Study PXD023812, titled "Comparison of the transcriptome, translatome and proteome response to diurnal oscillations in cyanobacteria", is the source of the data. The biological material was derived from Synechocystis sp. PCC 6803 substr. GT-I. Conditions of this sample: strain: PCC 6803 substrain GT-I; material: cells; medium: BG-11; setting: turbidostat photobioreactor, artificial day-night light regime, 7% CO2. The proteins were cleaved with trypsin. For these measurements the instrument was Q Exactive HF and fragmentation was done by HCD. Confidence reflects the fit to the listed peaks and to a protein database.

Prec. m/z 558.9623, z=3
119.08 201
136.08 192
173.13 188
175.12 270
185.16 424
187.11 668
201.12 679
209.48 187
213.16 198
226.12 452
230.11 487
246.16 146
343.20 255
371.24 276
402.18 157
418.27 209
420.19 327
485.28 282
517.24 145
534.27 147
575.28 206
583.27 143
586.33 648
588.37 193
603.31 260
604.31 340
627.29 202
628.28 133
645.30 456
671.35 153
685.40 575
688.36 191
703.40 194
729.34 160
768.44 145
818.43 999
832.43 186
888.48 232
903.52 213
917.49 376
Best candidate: QYGAPQIVN(+0.98)DGITVAK [very high]
Molecular formula: C74H119N19O25; Calculated monoisotopic mass: 1673.8625 Da; Precursor error: +1.6 ppm; Bond coverage: 8 of 15; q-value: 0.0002; From protein: Chaperonin GroEL 2 (groEL2, P22034); Species: Synechocystis sp.; Observed mass: 1673.865 Da
Fragment assignments:
ion	m/z
immonium Y	136.08
internal IV-CO	185.16
y2-NH3	201.12
internal IV	213.16
internal PQ	226.12
y7-H2O++	343.20
b4-H2O	402.18
y4	418.27
b4	420.19
b5	517.24
y6	588.37
b6-H2O	627.29
b6-NH3	628.28
b6	645.30
y7	703.40
y8	818.43
y9	917.49